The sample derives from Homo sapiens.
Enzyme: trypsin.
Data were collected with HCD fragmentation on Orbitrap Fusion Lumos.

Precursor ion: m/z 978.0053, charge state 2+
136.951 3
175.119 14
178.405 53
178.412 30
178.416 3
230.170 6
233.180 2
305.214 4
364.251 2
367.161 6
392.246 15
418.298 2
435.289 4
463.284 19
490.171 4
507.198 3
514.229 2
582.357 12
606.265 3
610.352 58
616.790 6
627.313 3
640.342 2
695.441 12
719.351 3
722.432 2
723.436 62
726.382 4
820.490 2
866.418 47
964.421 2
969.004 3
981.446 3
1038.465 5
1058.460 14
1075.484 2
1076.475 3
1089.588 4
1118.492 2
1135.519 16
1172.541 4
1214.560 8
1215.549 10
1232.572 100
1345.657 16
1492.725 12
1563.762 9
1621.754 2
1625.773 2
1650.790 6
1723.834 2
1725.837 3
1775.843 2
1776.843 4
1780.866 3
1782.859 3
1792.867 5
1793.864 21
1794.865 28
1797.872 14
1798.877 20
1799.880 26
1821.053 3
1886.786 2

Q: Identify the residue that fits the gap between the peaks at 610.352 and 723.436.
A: The step is 113.084; leucine or isoleucine (L/I) has residue mass 113.084 and matches it.

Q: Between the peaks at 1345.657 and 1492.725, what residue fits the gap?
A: The residue matching the gap of 147.068 is phenylalanine (F), residue mass 147.068.

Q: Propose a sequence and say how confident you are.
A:
  (tmtpro)-SAFLPPGDFLVC(cam)GDR, 99%

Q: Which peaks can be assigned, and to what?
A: y11 = 1232.572, b4 = 723.436, b3 = 610.352, y7 = 866.418, b2 = 463.284, y10 = 1135.519, y12 = 1345.657, b1 = 392.246, y1 = 175.119, a3 = 582.357, a4 = 695.441, y13 = 1492.725, y11-NH3 = 1215.549, y14 = 1563.762, y11-H2O = 1214.560, internal PPGD = 367.161, y11²⁺ = 616.790, y9 = 1038.465, tag ion = 305.214, y4-NH3 = 490.171, a2 = 435.289, b8 = 1089.588, internal PPGDFL = 627.313, y8 = 981.446, p-H2O²⁺ = 969.004, y4 = 507.198, y6 = 719.351, y5 = 606.265, internal PPGDF = 514.229, b5 = 820.490, a1 = 364.251, y8-NH3 = 964.421, y10-NH3 = 1118.492

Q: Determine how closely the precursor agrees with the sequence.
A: Compared with the calculated m/z (978.0044), the error amounts to +0.9 ppm.

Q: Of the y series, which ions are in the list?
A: y1, y4, y5, y6, y7, y8, y9, y10, y11, y12, y13 and y14.

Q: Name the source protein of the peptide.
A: tRNA (34-2'-O)-methyltransferase regulator WDR6 (WDR6, Q9NNW5), residues 497 to 511.